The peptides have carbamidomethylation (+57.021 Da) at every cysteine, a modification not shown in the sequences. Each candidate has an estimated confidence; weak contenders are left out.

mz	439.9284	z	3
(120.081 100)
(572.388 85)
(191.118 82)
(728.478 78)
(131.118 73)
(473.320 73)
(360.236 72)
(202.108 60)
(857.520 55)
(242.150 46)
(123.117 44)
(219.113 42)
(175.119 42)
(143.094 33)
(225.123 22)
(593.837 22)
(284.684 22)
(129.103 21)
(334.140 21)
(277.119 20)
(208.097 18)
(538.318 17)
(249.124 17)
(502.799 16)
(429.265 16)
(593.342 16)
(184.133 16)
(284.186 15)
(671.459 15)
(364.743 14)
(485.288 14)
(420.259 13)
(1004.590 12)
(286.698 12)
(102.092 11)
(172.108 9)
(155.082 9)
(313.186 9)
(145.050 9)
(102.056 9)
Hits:
- LQAFEGVVIGKR isolated at M+1 (prob. 99%)
Mods: none
Explained intensity: 73%
Backbone bonds with an ion: 9 of 11
Interpreted peaks: 102.056 Imm-E, 120.081 Imm-F, 172.108 y3-17^2+, 175.119 y1, 191.118 AF-28 internal, 219.113 AF internal, 225.123 b2-17, 242.150 b2, 249.124 FE-28 internal, 277.119 FE internal, 286.698 y5^2+, 313.186 b3, 334.140 FEG internal, 360.236 y3, 364.743 y7^2+, 420.259 y8-18^2+, 429.265 y8^2+, 473.320 y4, 502.799 y9^2+, 538.318 y10^2+, 572.388 y5, 593.342 y11-18^2+, 593.837 y11-17^2+, 671.459 y6, 728.478 y7, 857.520 y8, 1004.590 y9

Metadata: The proteins underwent trypsin digestion. Acquired on Q Exactive HF-X with HCD.